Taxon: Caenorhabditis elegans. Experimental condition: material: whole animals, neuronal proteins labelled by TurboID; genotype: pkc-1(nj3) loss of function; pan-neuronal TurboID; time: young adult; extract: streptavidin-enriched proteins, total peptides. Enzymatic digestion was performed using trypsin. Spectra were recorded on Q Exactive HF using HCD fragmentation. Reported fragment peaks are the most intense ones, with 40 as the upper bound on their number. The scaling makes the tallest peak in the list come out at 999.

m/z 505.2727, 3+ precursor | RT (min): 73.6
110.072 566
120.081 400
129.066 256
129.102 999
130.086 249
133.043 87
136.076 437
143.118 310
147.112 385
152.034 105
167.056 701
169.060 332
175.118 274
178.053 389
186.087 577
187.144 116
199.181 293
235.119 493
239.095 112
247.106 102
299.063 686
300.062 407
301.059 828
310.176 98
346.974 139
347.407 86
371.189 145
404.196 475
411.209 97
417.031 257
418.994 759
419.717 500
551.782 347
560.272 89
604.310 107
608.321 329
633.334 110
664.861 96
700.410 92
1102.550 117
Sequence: GQLIC[Carbamidomethyl]EDKPAVGVK [strong, 90%]
Chemical formula: C65H112N18O21S
Share of listed intensity explained: 27%
Backbone bonds with an ion: 4 of 13
Fragment ions: 129.10: y1-H2O, 130.09: y1-NH3, 133.04: Imm-C(cam), 147.11: y1, 169.06: b2-NH3, 186.09: b2, 551.78: y10++, 608.32: y11++, 664.86: y12++, 1102.55: y10